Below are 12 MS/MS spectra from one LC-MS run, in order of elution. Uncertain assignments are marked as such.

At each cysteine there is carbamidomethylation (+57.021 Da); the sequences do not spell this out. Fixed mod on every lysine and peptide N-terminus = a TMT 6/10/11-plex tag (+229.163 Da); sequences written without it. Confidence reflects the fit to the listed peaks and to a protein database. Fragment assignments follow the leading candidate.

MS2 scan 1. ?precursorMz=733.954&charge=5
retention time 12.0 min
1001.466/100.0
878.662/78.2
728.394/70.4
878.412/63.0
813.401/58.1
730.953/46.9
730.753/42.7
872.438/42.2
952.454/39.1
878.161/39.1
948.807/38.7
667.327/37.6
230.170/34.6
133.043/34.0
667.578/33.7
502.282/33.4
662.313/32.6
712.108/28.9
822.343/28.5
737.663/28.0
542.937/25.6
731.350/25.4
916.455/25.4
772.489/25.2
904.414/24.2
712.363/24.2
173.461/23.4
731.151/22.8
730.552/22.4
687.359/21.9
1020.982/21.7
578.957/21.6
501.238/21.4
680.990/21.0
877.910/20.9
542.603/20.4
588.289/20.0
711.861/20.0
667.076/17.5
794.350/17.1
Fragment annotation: 904.41 is y7; 1001.47 is y8 +P; 501.24 is y8++; 728.39 is y10++ +PK; 872.44 is y12++ +CQ; 952.45 is y13++ +C; 1020.98 is y14++ +H; 680.99 is y14+++; 916.46 is y18+++; 948.81 is y19+++ +P; 502.28 is b3 +GSQ; 662.31 is b4 +C; 822.34 is b5 +C; 687.36 is b8++ +PPK; 813.40 is b10++ +HN[Deamidated]; 542.60 is b10+++; 588.29 is b11+++ +H; 737.66 is b14+++ +CCQ; 794.35 is a5; 730.55 is p-NH3^5; 133.04 is imm(C(cam)); 230.17 is whole tag; 542.94 is b10+++ M+1; 730.75 is p-NH3^5 M+1; 730.95 is p-NH3^5 M+2; 731.15 is p-NH3^5 M+3
Proposed peptide: GSQCCPPKHN[Deamidated]HCCQPKPPCCIQAR (confidence 0.85)

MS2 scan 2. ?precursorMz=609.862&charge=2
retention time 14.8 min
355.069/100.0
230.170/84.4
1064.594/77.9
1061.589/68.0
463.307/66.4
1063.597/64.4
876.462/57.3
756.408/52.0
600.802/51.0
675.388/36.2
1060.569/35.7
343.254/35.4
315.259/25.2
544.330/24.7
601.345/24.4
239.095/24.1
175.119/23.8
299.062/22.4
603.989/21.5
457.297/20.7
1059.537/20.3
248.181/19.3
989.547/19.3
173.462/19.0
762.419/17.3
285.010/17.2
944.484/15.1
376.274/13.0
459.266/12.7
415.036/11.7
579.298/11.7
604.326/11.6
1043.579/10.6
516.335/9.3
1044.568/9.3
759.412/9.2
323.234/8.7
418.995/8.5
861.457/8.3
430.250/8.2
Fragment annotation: 376.27 is y1 +K; 463.31 is y2 +S; 675.39 is y4 +PN[Deamidated]; 762.42 is y5 +S; 876.46 is y6 +N; 343.25 is b1 +I; 457.30 is b2 +N; 544.33 is b3 +S; 756.41 is b5 +PN[Deamidated]; 315.26 is a1; 516.34 is a3; 601.35 is p-NH3++; 230.17 is whole tag
Proposed peptide: INSPN[Deamidated]SK (confidence 0.99)

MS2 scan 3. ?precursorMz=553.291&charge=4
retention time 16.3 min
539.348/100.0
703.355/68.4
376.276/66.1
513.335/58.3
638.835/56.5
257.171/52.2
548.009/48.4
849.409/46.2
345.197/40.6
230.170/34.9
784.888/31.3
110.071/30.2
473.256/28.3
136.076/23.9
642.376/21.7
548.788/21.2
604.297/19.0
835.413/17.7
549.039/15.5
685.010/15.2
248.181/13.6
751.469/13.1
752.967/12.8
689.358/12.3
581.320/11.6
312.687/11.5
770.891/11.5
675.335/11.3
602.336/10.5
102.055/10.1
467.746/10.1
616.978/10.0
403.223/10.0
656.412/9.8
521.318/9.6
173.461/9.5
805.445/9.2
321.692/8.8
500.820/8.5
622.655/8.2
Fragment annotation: 376.28 is y1 +K; 513.34 is y2 +H; 257.17 is y2++; 642.38 is y3 +E; 321.69 is y3++; 805.45 is y4 +Y; 403.22 is y4++; 467.75 is y5++ +E; 622.66 is y11+++; 345.20 is b1 +N[Deamidated]; 473.26 is b2 +Q; 604.30 is b3 +M; 675.34 is b4 +A; 581.32 is b6++ +EK; 638.84 is b7++ +D; 703.36 is b8++ +E; 784.89 is b9++ +Y; 849.41 is b10++ +E; 312.69 is y3-H2O++; 548.79 is p-H2O++++; 549.04 is p-NH3++++; 602.34 is internal-EKD; 102.06 is imm(E); 110.07 is imm(H); 136.08 is imm(Y); 230.17 is whole tag
Proposed peptide: N[Deamidated]QMAEKDEYEHK (confidence 0.99)

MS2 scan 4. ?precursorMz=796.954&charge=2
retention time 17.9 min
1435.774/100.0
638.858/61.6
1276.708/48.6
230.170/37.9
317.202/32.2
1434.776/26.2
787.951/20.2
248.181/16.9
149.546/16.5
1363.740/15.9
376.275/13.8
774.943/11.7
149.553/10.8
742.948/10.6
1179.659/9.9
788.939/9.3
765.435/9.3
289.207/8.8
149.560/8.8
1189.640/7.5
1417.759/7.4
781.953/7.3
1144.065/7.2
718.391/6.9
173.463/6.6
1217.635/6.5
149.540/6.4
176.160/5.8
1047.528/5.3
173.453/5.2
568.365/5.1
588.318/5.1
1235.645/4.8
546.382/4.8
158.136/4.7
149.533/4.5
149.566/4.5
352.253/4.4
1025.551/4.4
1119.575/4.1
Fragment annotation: 376.28 is y1 +K; 546.38 is y3 +AV; 1179.66 is y9; 1276.71 is y10 +P; 638.86 is y10++; 317.20 is b1 +S; 1047.53 is b8; 1217.64 is b10 +AV; 289.21 is a1; 1189.64 is a10; 787.95 is p-H2O++; 230.17 is whole tag
Proposed peptide: SPPGQVTEAVK plus a sodium ion in place of a proton (+21.982 Da), site not determined (confidence 0.30)

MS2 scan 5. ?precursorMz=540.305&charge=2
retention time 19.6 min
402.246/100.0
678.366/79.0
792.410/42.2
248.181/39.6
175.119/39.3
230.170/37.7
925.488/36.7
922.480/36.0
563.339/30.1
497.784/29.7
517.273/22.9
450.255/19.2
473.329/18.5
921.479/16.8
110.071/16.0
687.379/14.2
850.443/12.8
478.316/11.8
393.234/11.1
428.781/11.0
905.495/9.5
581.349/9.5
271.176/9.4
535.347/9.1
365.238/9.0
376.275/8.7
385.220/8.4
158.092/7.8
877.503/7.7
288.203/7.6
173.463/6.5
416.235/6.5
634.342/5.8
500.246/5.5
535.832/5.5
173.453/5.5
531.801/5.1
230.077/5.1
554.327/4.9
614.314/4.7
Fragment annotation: 175.12 is y1 +R; 288.20 is y2 +I; 402.25 is y3 +N; 517.27 is y4 +N[Deamidated]; 687.38 is y6 +GI; 393.23 is b1 +Y; 450.26 is b2 +G; 563.34 is b3 +I; 678.37 is b4 +N[Deamidated]; 792.41 is b5 +N; 905.50 is b6 +I; 158.09 is y1-NH3; 271.18 is y2-NH3; 385.22 is y3-NH3; 500.25 is y4-NH3; 365.24 is a1; 535.35 is a3; 877.50 is a6; 230.08 is internal-N[Deamidated]N; 230.17 is whole tag
Proposed peptide: YGIN[Deamidated]NIR (confidence 0.99)

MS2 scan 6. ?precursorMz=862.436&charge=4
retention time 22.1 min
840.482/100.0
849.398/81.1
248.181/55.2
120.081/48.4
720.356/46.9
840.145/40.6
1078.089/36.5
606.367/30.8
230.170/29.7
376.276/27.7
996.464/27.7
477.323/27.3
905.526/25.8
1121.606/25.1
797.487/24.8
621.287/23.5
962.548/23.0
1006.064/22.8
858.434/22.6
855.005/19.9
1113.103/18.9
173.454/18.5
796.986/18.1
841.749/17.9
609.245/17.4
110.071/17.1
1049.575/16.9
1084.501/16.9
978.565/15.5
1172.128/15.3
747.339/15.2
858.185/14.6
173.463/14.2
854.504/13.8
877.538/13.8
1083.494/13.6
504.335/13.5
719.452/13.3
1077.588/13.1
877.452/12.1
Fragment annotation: -
Proposed peptide: none found

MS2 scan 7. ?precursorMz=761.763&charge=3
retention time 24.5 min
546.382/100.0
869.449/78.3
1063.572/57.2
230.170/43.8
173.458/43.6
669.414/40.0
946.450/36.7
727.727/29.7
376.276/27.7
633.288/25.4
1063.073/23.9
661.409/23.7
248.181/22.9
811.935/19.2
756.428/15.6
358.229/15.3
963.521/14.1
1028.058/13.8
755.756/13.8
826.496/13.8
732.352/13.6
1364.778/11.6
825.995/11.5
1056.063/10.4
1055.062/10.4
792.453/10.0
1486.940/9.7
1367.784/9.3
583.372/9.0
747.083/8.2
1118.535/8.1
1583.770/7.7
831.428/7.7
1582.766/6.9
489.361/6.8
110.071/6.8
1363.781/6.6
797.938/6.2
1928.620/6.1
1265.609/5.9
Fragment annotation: 376.28 is y1 +K; 489.36 is y2 +L; 546.38 is y3 +G; 661.41 is y4 +N[Deamidated]; 583.37 is y6++ +FK; 669.41 is y8++ +TA; 826.00 is y11++ +VVD; 963.52 is y13++ +CD; 358.23 is b1 +Q; 633.29 is b3 +CD; 732.35 is b4 +V; 831.43 is b5 +V; 946.45 is b6 +D; 1118.54 is b8 +TA; 1265.61 is b9 +F; 811.94 is b10++ +K; 869.45 is b11++ +N[Deamidated]; 755.76 is p-H2O+++; 230.17 is whole tag; 826.50 is y11++ M+1
Proposed peptide: QCDVVDTAFKN[Deamidated]GLK (confidence 0.99)

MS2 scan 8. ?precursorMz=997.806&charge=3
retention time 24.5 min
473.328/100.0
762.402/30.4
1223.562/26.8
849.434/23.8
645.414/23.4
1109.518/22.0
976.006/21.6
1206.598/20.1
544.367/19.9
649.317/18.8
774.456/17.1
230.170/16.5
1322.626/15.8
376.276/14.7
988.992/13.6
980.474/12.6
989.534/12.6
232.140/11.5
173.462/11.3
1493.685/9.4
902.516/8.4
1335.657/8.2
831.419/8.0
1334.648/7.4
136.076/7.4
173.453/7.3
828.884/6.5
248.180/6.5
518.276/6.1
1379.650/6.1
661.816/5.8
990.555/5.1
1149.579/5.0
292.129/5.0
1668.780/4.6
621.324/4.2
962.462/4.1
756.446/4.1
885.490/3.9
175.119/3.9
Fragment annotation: 376.28 is y1 +K; 473.33 is y2 +P; 544.37 is y3 +A; 645.41 is y4 +T; 774.46 is y5 +E; 902.52 is y6 +Q; 1149.58 is y8 +CS; 1206.60 is y9 +G; 1334.65 is y10 +Q; 1668.78 is y13 +GNY; 518.28 is b3 +SSN; 649.32 is b4 +M; 762.40 is b5 +L; 849.43 is b6 +S; 980.47 is b7 +M; 1109.52 is b8 +E; 1223.56 is b9 +N; 1322.63 is b10 +V; 1379.65 is b11 +G; 1493.69 is b12 +N; 756.45 is y5-H2O; 885.49 is y6-NH3; 831.42 is b6-H2O; 962.46 is b7-H2O; 621.32 is a4; 292.13 is internal-YQ; 136.08 is imm(Y); 230.17 is whole tag; 1335.66 is y10 M+1
Proposed peptide: SSNMLSMENVGNYQGCSQETAPK picked at isotope +1 (confidence 0.98)

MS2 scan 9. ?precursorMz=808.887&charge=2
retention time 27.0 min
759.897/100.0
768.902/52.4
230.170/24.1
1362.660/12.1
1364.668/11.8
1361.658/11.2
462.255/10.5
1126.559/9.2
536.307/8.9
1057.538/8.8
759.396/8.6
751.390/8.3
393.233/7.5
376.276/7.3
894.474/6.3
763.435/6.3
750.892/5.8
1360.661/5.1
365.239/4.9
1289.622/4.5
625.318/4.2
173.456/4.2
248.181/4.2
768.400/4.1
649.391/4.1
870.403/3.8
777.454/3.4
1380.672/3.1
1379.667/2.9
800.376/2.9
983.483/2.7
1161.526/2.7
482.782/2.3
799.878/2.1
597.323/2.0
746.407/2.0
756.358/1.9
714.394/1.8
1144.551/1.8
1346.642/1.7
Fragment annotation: 376.28 is y1 +K; 536.31 is y2 +C; 649.39 is y3 +I; 763.44 is y4 +N; 894.47 is y5 +M; 1057.54 is y6 +Y; 393.23 is b1 +Y; 746.41 is y4-NH3; 1126.56 is y7-H3PO4; 462.26 is b2-H3PO4; 625.32 is b3-H3PO4; 756.36 is b4-H3PO4; 870.40 is b5-H3PO4; 983.48 is b6-H3PO4; 365.24 is a1; 759.90 is p-H3PO4++; 799.88 is p-H2O++; 800.38 is p-NH3++; 230.17 is whole tag
Proposed peptide: YS[Phospho]YMNICK (confidence 0.99)

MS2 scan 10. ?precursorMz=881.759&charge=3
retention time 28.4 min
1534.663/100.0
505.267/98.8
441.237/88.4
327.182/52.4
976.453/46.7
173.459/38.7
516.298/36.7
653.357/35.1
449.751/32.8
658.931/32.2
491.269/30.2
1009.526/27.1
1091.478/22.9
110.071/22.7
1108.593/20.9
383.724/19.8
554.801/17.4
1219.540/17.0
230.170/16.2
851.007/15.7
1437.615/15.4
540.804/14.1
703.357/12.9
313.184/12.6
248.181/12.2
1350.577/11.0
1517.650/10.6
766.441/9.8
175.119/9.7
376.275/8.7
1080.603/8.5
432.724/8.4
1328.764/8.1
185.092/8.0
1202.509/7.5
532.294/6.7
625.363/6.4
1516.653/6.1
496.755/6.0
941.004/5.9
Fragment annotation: 175.12 is y1 +R; 703.36 is y5; 976.45 is y8 +GSE; 1091.48 is y9 +D; 1219.54 is y10 +Q; 1350.58 is y11 +M; 1437.62 is y12 +S; 1534.66 is y13 +P; 516.30 is b3 +ATN; 653.36 is b4 +H; 327.18 is b4++; 766.44 is b5 +L; 383.72 is b5++; 441.24 is b6++ +D; 1009.53 is b7 +Q; 505.27 is b7++; 1108.59 is b8 +V; 554.80 is b8++; 1202.51 is y10-NH3; 1516.65 is y13-H2O; 432.72 is b6-NH3++; 496.76 is b7-NH3++; 625.36 is a4; 1080.60 is a8; 185.09 is internal-PS; 110.07 is imm(H); 230.17 is whole tag; 1517.65 is y13-H2O M+1
Proposed peptide: ATNHLDQVPSMQDGSESFFFR picked at isotope +1 (confidence 0.99)

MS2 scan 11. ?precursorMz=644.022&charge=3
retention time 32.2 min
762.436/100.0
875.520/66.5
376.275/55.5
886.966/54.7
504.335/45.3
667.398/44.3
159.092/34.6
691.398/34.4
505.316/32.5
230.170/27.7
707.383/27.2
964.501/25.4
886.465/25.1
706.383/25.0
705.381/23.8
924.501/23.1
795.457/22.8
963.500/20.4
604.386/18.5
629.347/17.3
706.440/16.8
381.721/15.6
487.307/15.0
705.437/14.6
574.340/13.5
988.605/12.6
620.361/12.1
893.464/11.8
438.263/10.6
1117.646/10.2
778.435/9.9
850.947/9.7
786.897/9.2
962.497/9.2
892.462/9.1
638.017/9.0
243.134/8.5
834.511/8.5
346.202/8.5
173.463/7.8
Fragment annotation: -
Proposed peptide: none found

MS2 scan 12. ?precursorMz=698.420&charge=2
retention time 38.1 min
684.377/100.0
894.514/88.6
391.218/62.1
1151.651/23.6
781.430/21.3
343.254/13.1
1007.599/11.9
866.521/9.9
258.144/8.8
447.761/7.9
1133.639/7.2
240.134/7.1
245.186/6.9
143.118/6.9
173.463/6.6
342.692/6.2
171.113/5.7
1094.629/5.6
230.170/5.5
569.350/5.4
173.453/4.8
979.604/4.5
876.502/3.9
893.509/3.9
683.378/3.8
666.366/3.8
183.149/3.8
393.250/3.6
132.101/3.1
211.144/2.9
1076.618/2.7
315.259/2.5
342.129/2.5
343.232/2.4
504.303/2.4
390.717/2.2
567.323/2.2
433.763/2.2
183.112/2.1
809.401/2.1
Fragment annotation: 132.10 is y1 +L; 245.19 is y2 +L; 343.25 is b1 +L; 569.35 is b3 +PE; 684.38 is b4 +D; 781.43 is b5 +P; 894.51 is b6 +L; 1007.60 is b7 +L; 1094.63 is b8 +S; 1151.65 is b9 +G; 666.37 is b4-H2O; 876.50 is b6-H2O; 1076.62 is b8-H2O; 1133.64 is b9-H2O; 315.26 is a1; 866.52 is a6; 979.60 is a7; 143.12 is internal-GL-CO; 171.11 is internal-GL; 183.15 is internal-PL-CO; 211.14 is internal-PL; 240.13 is internal-LSG-H2O; 258.14 is internal-LSG; 342.13 is internal-PED; 230.17 is whole tag
Proposed peptide: LPEDPLLSGLL (confidence 0.99)

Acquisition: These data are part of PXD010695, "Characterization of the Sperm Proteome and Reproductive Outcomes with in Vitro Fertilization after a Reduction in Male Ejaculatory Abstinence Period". Source organism: Homo sapiens. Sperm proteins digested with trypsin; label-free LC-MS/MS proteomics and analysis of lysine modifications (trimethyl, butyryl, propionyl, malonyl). Recorded for this sample: material: sperm from semen; clinical group: normal. Enzyme: trypsin. Instrument: Orbitrap Fusion, HCD.